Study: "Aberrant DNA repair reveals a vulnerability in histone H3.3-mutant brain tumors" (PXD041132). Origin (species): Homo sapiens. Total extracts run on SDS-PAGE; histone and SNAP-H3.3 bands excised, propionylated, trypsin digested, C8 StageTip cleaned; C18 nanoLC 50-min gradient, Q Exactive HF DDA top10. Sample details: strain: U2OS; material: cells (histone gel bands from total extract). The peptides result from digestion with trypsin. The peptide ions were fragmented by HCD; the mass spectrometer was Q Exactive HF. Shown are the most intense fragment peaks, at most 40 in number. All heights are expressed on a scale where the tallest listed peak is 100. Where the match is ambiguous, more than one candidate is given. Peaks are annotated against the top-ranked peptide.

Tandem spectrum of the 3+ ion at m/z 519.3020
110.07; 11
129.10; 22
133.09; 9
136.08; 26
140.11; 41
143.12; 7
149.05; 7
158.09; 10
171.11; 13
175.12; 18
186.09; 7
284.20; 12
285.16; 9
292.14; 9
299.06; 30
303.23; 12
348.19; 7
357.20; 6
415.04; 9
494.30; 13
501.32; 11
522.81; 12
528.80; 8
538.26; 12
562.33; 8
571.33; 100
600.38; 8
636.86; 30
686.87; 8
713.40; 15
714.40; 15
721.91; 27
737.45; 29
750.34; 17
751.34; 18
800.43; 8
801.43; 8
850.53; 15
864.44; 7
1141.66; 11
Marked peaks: 571.33 y9(2+), 636.86 y10(2+), 737.45 y5, 721.91 y12(2+), 175.12 y1, 713.40 y12-NH3(2+), 850.53 y6, 494.30 y7(2+), 171.11 b2, 522.81 y8(2+), 284.20 b3, 1141.66 y9, 110.07 H immonium, 158.09 y1-NH3, 292.14 int. PGH, 600.38 y4, 143.12 a2
Interpretation: IGIMPGHIHK[Propionyl]K[Propionyl]GR [fairly confident]
Modified residues: propionylation on K10 and propionylation on K11 | Precursor error: +1.6 ppm | Share of listed intensity explained: 53% | Cleavages seen: 10 of 12 | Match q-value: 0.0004 | Source protein: Succinate--CoA ligase [ADP/GDP-forming] subunit alpha, mitochondrial (SUCLG1, P53597) | Protein positions: 183-195